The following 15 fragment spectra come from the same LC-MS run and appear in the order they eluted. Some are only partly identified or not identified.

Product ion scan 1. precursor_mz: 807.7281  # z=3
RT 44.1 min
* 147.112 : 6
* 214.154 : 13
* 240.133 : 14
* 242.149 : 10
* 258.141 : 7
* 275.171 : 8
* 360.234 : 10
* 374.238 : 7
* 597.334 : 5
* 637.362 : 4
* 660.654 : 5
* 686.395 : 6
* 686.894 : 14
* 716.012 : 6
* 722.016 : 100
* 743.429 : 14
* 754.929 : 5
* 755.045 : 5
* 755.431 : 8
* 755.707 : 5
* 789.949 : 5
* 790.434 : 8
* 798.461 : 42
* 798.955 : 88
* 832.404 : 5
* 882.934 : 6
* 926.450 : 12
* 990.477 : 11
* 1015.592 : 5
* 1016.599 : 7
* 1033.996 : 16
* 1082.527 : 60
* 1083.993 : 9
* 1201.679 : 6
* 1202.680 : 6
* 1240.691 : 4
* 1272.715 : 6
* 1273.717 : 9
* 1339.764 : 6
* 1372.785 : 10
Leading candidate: ASVPSGASTGEHEALELRDGD[Dehydrated]KGR, probability 10%; alternatively ASVPSGASTGEHEALELRD[Dehydrated]GDKGR, probability 10%; alternatively ASVPSGASTGEHEALE[Dehydrated]LRDGDKGR, probability 5%; alternatively ASVPSGASTGE[Dehydrated]HEALELRDGDKGR, probability 5%
Positional isomers that this scan does not fully resolve.
Annotation (first sequence): 722.016 [y(21)^3]; 1082.527 [y(21)^2]; 1033.996 [y(20)^2]; 240.133 [b(3)-H2O]; 926.450 [y(17)^2]; 990.477 [y(19)^2]; 360.234 [y(3)]; 258.141 [b(3)]; 882.934 [y(16)^2]; 832.404 [y(15)^2]

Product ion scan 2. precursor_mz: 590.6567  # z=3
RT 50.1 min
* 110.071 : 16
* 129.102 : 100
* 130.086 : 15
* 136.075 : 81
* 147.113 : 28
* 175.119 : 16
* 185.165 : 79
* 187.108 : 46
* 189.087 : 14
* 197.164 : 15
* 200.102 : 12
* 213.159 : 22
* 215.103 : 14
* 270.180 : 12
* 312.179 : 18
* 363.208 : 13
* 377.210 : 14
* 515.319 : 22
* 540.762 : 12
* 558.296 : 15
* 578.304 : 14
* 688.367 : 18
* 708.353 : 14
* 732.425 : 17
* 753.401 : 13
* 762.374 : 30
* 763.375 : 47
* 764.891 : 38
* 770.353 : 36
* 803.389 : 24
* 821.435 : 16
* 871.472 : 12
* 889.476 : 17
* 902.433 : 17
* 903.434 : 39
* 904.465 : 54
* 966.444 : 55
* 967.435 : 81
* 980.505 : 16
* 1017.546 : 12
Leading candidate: KIITC[Carbamidomethyl]HIGN[Deamidated]GGSITAVK, probability 90%
Modifications: carbamidomethylation on C5 and deamidation on N9 | Molecular formula: C76H132N22O24S | Monoisotopic mass: 1768.9506 Da | Explained intensity: 30% | Backbone bonds with an ion: 7 of 16
Annotation: 129.102 [y(1)-H2O]; 904.465 [y(10)]; 764.891 [y(15)^2]; 147.113 [y(1)]; 732.425 [y(8)]; 821.435 [y(16)^2]; 110.071 [imm. H]; 130.086 [y(1)-NH3]; 377.210 [b(6)^2]; 708.353 [y(14)^2]; 753.401 [b(6)]; 1017.546 [y(11)]

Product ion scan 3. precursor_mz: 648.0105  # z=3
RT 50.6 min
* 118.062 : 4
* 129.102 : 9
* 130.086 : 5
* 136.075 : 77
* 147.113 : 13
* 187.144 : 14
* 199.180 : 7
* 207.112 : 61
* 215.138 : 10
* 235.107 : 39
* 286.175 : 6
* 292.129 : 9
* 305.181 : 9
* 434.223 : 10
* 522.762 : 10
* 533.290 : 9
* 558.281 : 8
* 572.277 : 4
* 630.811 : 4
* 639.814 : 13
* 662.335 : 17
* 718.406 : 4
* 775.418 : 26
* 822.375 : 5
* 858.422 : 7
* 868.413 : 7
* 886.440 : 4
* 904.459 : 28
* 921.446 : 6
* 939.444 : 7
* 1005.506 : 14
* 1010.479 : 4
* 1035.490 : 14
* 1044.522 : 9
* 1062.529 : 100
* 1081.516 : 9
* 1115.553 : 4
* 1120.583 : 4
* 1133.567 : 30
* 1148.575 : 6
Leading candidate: IITC[Carbamidomethyl]HIGN[Deamidated]GGSITAVKDGK, probability 40%; alternatively IITC[Carbamidomethyl]HIGNGGSITAVKDGK selected as M+1, probability 5%
Deamidation and a 13C precursor both add about 1 Da.
Annotation (first sequence): 147.113 [y(1)]; 129.102 [y(1)-H2O]; 858.422 [y(17)^2]; 199.180 [a(2)]; 130.086 [y(1)-NH3]; 718.406 [y(7)]

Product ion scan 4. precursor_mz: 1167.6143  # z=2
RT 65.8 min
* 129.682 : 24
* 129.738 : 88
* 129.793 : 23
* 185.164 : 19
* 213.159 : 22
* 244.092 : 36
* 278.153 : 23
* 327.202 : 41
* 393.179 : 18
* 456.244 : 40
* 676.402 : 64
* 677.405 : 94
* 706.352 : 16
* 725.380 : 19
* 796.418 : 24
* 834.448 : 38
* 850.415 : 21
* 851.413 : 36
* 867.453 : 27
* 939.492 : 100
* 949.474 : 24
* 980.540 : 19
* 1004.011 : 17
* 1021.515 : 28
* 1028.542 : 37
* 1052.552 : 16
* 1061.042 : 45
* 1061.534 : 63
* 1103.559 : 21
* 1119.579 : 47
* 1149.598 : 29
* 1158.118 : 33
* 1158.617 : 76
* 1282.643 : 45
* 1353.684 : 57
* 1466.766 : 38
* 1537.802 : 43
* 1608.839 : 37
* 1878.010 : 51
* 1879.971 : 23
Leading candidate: IVNEPTAAALAYGIDKANKDMK selected as M+1, probability 99%
Modifications: none | Molecular formula: C102H169N27O33S | Monoisotopic mass: 2332.2097 Da | Explained intensity: 59% | Backbone bonds with an ion: 14 of 21
Annotation: 939.492 [y(18)^2]; 1061.534 [y(20)^2+i]; 1353.684 [y(12)]; 1119.579 [y(10)]; 1061.042 [y(20)^2]; 1282.643 [y(11)]; 1537.802 [y(14)]; 327.202 [b(3)]; 456.244 [b(4)]; 834.448 [y(7)]; 1466.766 [y(13)]; 1028.542 [b(20)^2]; 1608.839 [y(15)]; 244.092 [int NE]; 867.453 [b(9)]; 796.418 [b(8)]; 949.474 [y(8)]; 278.153 [y(2)]; 213.159 [b(2)]; 185.164 [a(2)]; 980.540 [b(10)]; 725.380 [b(7)]; 393.179 [y(3)]; 1004.011 [y(19)^2]; 706.352 [y(6)]

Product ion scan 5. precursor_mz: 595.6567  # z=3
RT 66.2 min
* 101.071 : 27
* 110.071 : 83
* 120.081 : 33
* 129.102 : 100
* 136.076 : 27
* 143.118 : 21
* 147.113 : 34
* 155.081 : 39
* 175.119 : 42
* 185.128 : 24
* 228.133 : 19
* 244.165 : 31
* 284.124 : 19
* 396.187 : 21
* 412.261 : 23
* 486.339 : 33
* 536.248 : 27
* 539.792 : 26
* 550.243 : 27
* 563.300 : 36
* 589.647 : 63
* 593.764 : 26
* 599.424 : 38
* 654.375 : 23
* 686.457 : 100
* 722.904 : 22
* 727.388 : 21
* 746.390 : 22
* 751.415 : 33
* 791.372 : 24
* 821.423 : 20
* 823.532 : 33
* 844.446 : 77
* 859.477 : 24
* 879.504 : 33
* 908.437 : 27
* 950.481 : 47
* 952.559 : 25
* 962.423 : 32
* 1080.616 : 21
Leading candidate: PGEGHNLQEHSIVLVR, probability 90%
Modifications: none | Molecular formula: C77H125N25O24 | Monoisotopic mass: 1783.9329 Da | Explained intensity: 56% | Backbone bonds with an ion: 12 of 15 | Termini: one end was not made by the enzyme
Annotation: 686.457 [y(6)]; 110.071 [imm. H]; 844.446 [y(15)^2]; 589.647 [parent-H2O^3]; 175.119 [y(1)]; 155.081 [b(2)]; 599.424 [y(5)]; 563.300 [y(15)^3]; 486.339 [y(4)]; 751.415 [y(13)^2]; 962.423 [b(9)]; 101.071 [imm. Q]; 593.764 [b(11)^2]; 952.559 [y(8)]; 654.375 [y(11)^2]; 412.261 [y(7)^2]; 722.904 [y(12)^2]; 1080.616 [y(9)]; 228.133 [int NL]; 284.124 [b(3)]

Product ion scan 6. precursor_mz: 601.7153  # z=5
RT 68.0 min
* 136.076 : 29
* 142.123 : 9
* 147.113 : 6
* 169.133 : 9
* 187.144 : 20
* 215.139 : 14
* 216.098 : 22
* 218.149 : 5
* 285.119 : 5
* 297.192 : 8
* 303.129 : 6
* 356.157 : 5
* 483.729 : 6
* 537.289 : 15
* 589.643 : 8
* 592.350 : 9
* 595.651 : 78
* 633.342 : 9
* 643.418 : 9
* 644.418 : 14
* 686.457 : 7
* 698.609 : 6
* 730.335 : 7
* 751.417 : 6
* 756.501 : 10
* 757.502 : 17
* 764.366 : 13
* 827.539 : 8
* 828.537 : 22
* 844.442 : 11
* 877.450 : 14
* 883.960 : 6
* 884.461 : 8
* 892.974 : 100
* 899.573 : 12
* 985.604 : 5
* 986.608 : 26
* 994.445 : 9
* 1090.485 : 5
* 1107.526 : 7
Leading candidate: LTN[Deamidated]GKEVNSYIPGEGHNLQEHSIVLVR, probability 45%; alternatively LTNGKEVN[Deamidated]SYIPGEGHNLQEHSIVLVR, probability 10%
Positional isomers that this scan does not fully resolve.
Annotation (first sequence): 892.974 [y(16)^2]; 595.651 [y(16)^3]; 136.076 [imm. Y]; 187.144 [a(2)]; 215.139 [b(2)]; 844.442 [y(15)^2]; 633.342 [y(17)^3]; 884.461 [y(16)-NH3^2]; 1107.526 [b(10)]; 686.457 [y(6)]; 883.960 [y(16)-H2O^2]; 751.417 [y(13)^2]

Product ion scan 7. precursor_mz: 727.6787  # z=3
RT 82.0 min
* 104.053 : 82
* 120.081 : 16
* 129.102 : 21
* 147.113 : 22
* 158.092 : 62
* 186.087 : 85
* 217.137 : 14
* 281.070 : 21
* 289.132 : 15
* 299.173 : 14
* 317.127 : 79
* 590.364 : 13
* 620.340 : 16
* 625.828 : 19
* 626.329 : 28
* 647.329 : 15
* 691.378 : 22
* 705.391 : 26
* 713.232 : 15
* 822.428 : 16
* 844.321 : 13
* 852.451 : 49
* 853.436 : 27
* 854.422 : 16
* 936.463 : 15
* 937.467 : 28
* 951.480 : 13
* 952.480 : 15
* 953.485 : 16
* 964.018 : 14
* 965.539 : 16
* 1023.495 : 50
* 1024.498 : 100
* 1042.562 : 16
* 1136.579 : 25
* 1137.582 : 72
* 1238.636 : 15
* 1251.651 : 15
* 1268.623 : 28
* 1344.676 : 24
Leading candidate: C[Pyro-carbamidomethyl]HYEGTLVDGTLFDSSIKR, probability 40%
Annotation: 158.092 [y(1)-NH3]; 852.451 [y(7)]; 705.391 [y(6)]; 281.070 [b(2)]; 965.539 [y(8)]; 120.081 [imm. F]; 1238.636 [y(11)]; 713.232 [b(6)-H2O]; 590.364 [y(5)]; 844.321 [b(7)]

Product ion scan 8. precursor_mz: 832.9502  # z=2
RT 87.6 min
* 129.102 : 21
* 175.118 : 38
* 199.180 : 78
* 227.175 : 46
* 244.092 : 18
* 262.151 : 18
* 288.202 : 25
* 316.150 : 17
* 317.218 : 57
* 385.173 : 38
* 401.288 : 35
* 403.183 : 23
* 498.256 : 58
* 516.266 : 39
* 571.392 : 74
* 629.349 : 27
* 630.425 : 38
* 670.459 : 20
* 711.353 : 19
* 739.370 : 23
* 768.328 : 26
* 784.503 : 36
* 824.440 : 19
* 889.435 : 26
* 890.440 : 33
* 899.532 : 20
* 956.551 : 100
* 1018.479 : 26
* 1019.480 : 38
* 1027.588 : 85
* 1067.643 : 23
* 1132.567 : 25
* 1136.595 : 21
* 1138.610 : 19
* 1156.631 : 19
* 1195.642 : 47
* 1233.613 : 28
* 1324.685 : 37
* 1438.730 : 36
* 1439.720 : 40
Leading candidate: LLDQGE[Dehydrated]AGDNVGLLLR, probability 75%; alternatively LLD[Dehydrated]QGEAGDNVGLLLR, probability 10%
Positional isomers that this scan does not fully resolve.
Annotation (first sequence): 956.551 [y(9)]; 1027.588 [y(10)]; 199.180 [a(2)]; 571.392 [y(5)]; 1195.642 [y(12)]; 227.175 [b(2)]; 175.118 [y(1)]; 1438.730 [y(14)]; 784.503 [y(7)]; 401.288 [y(3)]; 288.202 [y(2)]; 899.532 [y(8)]; 670.459 [y(6)]; 711.353 [y(14)-NH3^2]; 824.440 [parent-NH3^2]; 1138.610 [y(11)]; 244.092 [int DQ]

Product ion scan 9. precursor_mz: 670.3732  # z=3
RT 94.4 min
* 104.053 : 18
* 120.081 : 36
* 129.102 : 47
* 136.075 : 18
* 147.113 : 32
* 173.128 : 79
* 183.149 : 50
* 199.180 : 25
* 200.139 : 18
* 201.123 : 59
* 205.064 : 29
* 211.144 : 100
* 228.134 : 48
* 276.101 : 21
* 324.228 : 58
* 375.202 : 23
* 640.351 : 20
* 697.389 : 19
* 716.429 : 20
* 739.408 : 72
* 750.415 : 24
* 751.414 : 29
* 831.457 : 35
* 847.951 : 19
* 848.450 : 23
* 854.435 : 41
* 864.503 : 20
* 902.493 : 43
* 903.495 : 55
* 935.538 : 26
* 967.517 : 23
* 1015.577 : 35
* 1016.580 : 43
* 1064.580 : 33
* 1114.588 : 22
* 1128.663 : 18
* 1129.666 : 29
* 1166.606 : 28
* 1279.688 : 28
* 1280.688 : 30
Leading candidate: TVLSTIKEEDIEKLFSR selected as M+1, probability 50%
Annotation: 173.128 [a(2)]; 201.123 [b(2)]; 120.081 [imm. F]; 848.450 [y(14)^2+i]; 847.951 [y(14)^2]

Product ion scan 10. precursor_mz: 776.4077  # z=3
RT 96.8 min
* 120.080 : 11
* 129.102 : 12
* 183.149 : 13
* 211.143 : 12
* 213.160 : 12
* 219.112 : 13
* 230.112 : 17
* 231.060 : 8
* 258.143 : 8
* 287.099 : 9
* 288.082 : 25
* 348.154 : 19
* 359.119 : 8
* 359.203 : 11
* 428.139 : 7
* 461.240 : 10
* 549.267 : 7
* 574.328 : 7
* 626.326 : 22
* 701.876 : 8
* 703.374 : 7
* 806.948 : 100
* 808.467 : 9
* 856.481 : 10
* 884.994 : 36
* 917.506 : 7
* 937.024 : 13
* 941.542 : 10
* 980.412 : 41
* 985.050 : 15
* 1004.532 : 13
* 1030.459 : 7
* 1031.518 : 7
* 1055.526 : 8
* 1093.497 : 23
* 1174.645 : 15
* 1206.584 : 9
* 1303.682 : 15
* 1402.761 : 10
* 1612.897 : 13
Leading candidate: DN[Deamidated]GASLGVPIVEGLSTIESKPSR, probability 98%
Modifications: deamidation on N2 | Molecular formula: C99H167N27O37 | Monoisotopic mass: 2326.2016 Da | Explained intensity: 61% | Backbone bonds with an ion: 15 of 22
Annotation: 806.948 [y(15)^2]; 884.994 [y(17)^2]; 288.082 [b(3)]; 1174.645 [y(11)]; 985.050 [y(19)^2]; 1303.682 [y(12)]; 1004.532 [y(9)]; 183.149 [int PI-CO]; 1612.897 [y(15)]; 211.143 [int PI]; 213.160 [int IV]; 359.203 [y(3)]; 941.542 [y(18)^2]; 1402.761 [y(13)]; 856.481 [y(16)^2]; 701.876 [y(13)^2]; 258.143 [int SLG]; 359.119 [b(4)]; 231.060 [b(2)]; 574.328 [y(5)]; 917.506 [y(8)]; 703.374 [y(6)]; 428.139 [b(5)-H2O]

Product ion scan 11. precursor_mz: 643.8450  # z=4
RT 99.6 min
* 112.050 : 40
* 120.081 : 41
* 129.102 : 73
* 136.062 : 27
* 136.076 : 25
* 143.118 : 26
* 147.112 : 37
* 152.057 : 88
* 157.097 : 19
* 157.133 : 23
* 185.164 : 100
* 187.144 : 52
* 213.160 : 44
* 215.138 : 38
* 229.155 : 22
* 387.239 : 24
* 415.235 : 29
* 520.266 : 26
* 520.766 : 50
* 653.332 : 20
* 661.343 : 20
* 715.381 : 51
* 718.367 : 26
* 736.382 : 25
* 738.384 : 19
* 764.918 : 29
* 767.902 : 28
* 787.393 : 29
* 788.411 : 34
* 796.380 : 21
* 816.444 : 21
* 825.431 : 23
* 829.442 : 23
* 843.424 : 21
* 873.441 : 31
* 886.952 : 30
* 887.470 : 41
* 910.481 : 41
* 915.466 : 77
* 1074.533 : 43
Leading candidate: VLNDKFGILD[Dehydrated]GLMTTVHSTTATQK, probability 30%; alternatively VLND[Dehydrated]KFGILDGLMTTVHSTTATQK, probability 5%
Positional isomers that this scan does not fully resolve.
Annotation (first sequence): 185.164 [a(2)]; 129.102 [y(1)-H2O]; 213.160 [b(2)]; 910.481 [b(17)-NH3^2]; 120.081 [imm. F]; 147.112 [y(1)]; 873.441 [y(8)]; 787.393 [y(22)^3]; 718.367 [y(7)-H2O]; 736.382 [y(7)]; 843.424 [y(16)^2]; 653.332 [y(12)^2]; 738.384 [y(14)^2]

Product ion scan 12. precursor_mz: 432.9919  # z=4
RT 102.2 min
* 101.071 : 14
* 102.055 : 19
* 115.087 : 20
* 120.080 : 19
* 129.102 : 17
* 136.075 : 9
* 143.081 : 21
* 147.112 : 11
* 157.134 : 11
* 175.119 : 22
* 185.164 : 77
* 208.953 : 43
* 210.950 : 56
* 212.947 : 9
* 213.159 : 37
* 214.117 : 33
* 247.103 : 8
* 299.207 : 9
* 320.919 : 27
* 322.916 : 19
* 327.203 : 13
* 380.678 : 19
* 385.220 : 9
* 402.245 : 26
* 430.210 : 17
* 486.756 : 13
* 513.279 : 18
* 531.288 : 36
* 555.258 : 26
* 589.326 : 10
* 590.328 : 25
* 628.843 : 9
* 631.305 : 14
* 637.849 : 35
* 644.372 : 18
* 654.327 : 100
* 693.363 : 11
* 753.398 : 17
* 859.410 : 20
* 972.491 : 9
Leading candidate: AAALQPGEVLLLENLR + a sodium ion in place of a proton (+21.982 Da) (site open), probability 90%
Annotation: 531.288 [y(4)]; 637.849 [y(11)^2]; 214.117 [b(3)]; 402.245 [y(3)]; 175.119 [y(1)]; 143.081 [b(2)]; 115.087 [a(2)]; 102.055 [imm. E]; 513.279 [y(4)-H2O]; 644.372 [y(5)]; 101.071 [imm. Q]; 327.203 [b(4)]; 693.363 [y(12)-NH3^2]; 589.326 [y(10)^2]; 628.843 [y(11)-H2O^2]; 299.207 [a(4)]; 385.220 [y(3)-NH3]

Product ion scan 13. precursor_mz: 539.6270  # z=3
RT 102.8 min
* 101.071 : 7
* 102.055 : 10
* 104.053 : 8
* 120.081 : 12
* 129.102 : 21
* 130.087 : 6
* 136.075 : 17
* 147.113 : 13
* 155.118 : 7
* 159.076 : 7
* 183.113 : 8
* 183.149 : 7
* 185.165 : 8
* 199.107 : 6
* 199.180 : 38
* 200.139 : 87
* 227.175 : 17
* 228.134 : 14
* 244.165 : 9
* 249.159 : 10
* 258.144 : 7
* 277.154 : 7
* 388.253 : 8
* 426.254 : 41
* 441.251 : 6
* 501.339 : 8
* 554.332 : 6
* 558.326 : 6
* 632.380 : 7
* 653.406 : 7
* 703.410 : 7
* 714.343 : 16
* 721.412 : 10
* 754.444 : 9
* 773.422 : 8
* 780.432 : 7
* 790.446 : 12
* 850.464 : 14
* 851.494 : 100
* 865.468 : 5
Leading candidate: LYT[Dehydrated]PQEISAMILQK, probability 60%; alternatively LYTPQE[Dehydrated]ISAMILQK, probability 30%
Positional isomers that this scan does not fully resolve.
Annotation (first sequence): 129.102 [y(1)-H2O]; 136.075 [imm. Y]; 714.343 [b(6)]; 147.113 [y(1)]; 790.446 [y(7)]; 249.159 [a(2)]; 102.055 [imm. E]; 773.422 [y(7)-NH3]; 388.253 [y(3)]; 104.053 [imm. M]; 501.339 [y(4)]; 632.380 [y(5)]; 703.410 [y(6)]; 258.144 [y(2)-NH3]; 101.071 [imm. Q]; 277.154 [b(2)]; 130.087 [y(1)-NH3]

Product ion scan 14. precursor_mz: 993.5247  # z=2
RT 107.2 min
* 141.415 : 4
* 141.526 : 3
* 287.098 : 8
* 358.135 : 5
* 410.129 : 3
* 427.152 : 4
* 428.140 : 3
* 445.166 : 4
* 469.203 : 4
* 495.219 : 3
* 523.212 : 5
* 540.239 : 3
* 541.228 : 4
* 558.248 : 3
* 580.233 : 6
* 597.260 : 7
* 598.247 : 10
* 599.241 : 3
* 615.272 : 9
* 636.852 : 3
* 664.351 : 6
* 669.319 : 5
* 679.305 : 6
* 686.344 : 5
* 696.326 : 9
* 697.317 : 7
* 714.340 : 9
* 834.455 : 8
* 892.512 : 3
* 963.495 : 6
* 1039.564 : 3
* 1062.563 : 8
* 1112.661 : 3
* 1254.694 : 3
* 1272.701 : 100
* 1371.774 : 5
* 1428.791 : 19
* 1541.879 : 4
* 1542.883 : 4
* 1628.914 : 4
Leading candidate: DNGASLGVPIVEGLSTIESK, probability 99%
Modifications: none | Molecular formula: C85H144N22O32 | Monoisotopic mass: 1985.0317 Da | Explained intensity: 84% | Backbone bonds with an ion: 10 of 19
Annotation: 1272.701 [y(12)]; 1428.791 [y(14)]; 598.247 [b(7)-NH3]; 714.340 [b(8)]; 696.326 [b(8)-H2O]; 615.272 [b(7)]; 287.098 [b(3)]; 834.455 [y(8)]; 1062.563 [y(10)]; 697.317 [b(8)-NH3]; 597.260 [b(7)-H2O]; 963.495 [y(9)]; 664.351 [y(6)]; 1371.774 [y(13)]; 358.135 [b(4)]; 686.344 [a(8)]; 1542.883 [y(15)+i]; 445.166 [b(5)]; 1628.914 [y(16)]; 1541.879 [y(15)]; 427.152 [b(5)-H2O]; 541.228 [b(6)-NH3]; 428.140 [b(5)-NH3]; 1254.694 [y(12)-H2O]; 636.852 [y(12)^2]; 540.239 [b(6)-H2O]; 558.248 [b(6)]

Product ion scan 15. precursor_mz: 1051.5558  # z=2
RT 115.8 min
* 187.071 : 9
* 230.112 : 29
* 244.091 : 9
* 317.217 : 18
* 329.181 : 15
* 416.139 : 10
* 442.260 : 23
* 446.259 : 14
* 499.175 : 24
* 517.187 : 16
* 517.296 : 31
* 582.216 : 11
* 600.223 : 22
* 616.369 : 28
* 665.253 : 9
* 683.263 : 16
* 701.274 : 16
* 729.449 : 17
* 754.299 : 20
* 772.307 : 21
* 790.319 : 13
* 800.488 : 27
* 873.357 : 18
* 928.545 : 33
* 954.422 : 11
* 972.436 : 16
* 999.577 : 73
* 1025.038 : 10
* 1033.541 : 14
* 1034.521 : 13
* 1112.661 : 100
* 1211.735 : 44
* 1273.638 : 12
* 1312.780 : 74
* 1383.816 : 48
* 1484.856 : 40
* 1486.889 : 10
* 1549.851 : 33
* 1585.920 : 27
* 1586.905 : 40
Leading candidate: DAGDGTTTATVLAQAIVAEGLK, probability 99%
Modifications: none | Molecular formula: C89H152N24O34 | Monoisotopic mass: 2101.0903 Da | Explained intensity: 74% | Backbone bonds with an ion: 17 of 21 | Termini: one end was not made by the enzyme
Annotation: 1112.661 [y(11)]; 1312.780 [y(13)]; 999.577 [y(10)]; 1383.816 [y(14)]; 1211.735 [y(12)]; 1484.856 [y(15)]; 928.545 [y(9)]; 517.296 [y(5)]; 616.369 [y(6)]; 1585.920 [y(16)]; 800.488 [y(8)]; 499.175 [b(6)-H2O]; 600.223 [b(7)-H2O]; 772.307 [b(9)-H2O]; 317.217 [y(3)]; 873.357 [b(10)-H2O]; 729.449 [y(7)]; 972.436 [b(11)-H2O]; 517.187 [b(6)]; 701.274 [b(8)-H2O]; 446.259 [y(4)]; 790.319 [b(9)]; 416.139 [b(5)]; 244.091 [b(3)]; 187.071 [b(2)]

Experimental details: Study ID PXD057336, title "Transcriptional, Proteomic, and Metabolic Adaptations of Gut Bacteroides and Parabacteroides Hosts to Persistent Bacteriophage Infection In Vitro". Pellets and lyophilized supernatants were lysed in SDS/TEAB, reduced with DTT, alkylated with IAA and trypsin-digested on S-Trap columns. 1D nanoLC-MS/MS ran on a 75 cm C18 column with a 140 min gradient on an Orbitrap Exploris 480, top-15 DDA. Peptides were generated by digestion with trypsin. Setup: Orbitrap Exploris 480, HCD.